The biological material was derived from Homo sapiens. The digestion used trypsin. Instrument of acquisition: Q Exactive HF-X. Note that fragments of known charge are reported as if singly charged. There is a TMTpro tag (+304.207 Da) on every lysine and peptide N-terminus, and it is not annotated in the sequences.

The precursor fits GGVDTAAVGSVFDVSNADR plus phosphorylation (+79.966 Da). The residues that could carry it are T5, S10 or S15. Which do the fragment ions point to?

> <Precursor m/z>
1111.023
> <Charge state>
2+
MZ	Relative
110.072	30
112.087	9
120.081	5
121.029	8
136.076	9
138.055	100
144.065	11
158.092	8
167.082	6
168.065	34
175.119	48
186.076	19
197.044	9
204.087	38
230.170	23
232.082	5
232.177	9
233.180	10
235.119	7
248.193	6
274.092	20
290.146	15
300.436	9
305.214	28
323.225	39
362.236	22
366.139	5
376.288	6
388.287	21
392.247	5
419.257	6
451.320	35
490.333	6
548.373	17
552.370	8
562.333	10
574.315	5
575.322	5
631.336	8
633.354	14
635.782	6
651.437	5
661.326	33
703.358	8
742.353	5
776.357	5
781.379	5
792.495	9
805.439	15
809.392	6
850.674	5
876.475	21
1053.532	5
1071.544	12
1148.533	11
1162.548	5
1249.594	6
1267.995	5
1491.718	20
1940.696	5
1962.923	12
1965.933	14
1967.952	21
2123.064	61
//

A modification at S10 accounts for b6 at 805.439 and b7 at 876.475, whereas one at T5 does not. There is a fit between y6 at 661.326 and y7 at 776.357 and S10, and none between y6 at 661.326 and y7 at 776.357 and S15. The modification lies on S10, hence GGVDTAAVGS(+79.97)VFDVSNADR.

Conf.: near certain
Peak labels: imm R-NH3 112.09 | imm F 120.08 | y1-NH3 158.09 | y1 175.12 | y2 290.15 | tag ion 305.21 | b1 362.24 | b2 419.26 | a3 490.33 | b4 633.35 | y6 661.33 | y7 776.36 | b6 805.44 | b7 876.48 | y11-H3PO4 1148.53